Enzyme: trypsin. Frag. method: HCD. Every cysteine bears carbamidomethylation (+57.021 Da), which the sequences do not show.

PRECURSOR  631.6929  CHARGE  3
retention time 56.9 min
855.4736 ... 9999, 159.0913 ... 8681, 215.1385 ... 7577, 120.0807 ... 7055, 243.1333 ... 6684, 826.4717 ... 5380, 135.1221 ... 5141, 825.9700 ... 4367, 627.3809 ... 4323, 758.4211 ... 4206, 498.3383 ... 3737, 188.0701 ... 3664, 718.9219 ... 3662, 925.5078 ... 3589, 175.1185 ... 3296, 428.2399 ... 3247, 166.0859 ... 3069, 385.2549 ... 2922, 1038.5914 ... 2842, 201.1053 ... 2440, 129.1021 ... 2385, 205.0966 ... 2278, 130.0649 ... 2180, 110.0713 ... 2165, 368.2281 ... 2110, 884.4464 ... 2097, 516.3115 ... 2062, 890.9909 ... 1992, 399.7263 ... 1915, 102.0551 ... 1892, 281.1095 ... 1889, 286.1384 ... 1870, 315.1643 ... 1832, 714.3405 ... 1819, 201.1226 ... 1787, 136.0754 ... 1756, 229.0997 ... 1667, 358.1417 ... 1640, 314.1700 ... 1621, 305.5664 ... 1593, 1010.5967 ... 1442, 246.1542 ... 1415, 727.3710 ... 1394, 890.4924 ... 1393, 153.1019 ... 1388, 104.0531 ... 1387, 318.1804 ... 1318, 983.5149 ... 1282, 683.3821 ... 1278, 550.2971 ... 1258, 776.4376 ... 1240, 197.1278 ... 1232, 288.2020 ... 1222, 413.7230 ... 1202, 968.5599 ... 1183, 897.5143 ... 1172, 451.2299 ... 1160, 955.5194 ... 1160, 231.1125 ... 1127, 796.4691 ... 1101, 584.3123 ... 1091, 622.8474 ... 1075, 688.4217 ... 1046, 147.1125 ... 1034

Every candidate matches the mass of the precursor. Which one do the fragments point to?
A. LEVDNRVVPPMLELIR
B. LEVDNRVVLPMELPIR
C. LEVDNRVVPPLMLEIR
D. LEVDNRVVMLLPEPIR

Candidate B: LEVDNRVVLPMELPIR. The number of matched b and y ions is 11 for A, 18 for B, 11 for C and 12 for D.

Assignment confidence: almost certain
Ions assigned: 102.06 = immonium E, 104.05 = immonium M, 175.12 = y1, 201.11 = internal PM-CO, 215.14 = a2, 229.10 = internal PM, 243.13 = b2, 288.20 = y2, 358.14 = internal PME, 368.23 = y3-NH3, 385.25 = y3, 413.72 = b7 2+, 428.24 = y7 2+, 498.34 = y4, 627.38 = y5, 718.92 = y12 2+, 727.37 = b6, 758.42 = y6, 776.44 = y13 2+, 825.97 = y14 2+, 826.47 = y14 2+ isotope, 855.47 = y7, 890.49 = y15 2+, 890.99 = y15 2+ isotope, 897.51 = a8, 925.51 = b8, 968.56 = y8, 1010.60 = a9, 1038.59 = b9